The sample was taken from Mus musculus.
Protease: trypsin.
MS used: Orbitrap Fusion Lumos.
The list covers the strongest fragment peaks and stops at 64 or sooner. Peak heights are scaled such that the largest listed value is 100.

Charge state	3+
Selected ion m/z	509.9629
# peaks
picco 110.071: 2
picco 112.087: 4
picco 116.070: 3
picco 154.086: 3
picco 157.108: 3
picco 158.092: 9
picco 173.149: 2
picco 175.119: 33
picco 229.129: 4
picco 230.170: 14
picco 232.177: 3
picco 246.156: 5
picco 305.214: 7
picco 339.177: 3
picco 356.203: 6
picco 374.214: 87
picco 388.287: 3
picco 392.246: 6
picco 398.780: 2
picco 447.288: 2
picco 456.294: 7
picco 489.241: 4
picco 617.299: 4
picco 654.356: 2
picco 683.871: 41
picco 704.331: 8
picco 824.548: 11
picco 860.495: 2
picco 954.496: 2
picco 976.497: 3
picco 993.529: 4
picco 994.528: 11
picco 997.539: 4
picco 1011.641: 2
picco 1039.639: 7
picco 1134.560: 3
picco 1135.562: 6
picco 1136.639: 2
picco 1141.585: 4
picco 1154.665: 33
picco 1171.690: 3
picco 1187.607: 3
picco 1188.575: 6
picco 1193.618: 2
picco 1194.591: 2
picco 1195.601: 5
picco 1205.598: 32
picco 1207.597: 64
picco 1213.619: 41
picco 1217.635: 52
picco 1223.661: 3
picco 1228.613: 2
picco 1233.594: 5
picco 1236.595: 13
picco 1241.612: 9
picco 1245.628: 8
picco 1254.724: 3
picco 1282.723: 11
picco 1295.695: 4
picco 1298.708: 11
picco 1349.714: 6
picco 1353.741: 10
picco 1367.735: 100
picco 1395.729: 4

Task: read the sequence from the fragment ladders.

For precursor m/z 509.9629 and charge 3+: neutral mass 1526.867 Da.

y ions in order from the C-terminus, measured from water plus a proton (19.018):
y1 175.119: +156.101 = R
y2 246.156: +71.037 = A
y3 374.214: +128.058 = Q
y4 489.241: +115.027 = D
y5 617.299: +128.058 = Q
y6 704.331: +87.032 = S
y7 1136.639: +432.308 = K(+304.21)
Gap between the last y ion and the whole peptide (MH+): 391.24 = S with the terminal +304.21

b series, read from the N-terminus, starting from a proton (1.007):
b1 392.246: +391.239 = S with the terminal +304.21
b2 824.548: +432.302 = K(+304.21)
b4 1039.639: +215.091 = tentatively N + T, or Q + S, order unknown
b5 1154.665: +115.026 = D
b6 1282.723: +128.058 = Q
How far from the last b ion to MH+ minus water? 227.14 = tentatively A + R, or L/I + N, or Q + V, order unknown

The spectrum matches (+304.21)-SK(+304.21)SQDQAR, whose calculated mass is 1526.866 Da.

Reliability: confident
Marked peaks: imm R-17 at 112.087; y1-18 at 157.108; y1-17 at 158.092; y1 at 175.119; y2-17 at 229.129; y2 at 246.156; tag ion at 305.214; y3-18 at 356.203; y3 at 374.214; b1 at 392.246; b3-18(2+) at 447.288; b3(2+) at 456.294; y4 at 489.241; y5 at 617.299; y6 at 704.331; b2 at 824.548; a4 at 1011.641; b4 at 1039.639; y7 at 1136.639; b5 at 1154.665; a6 at 1254.724; b6 at 1282.723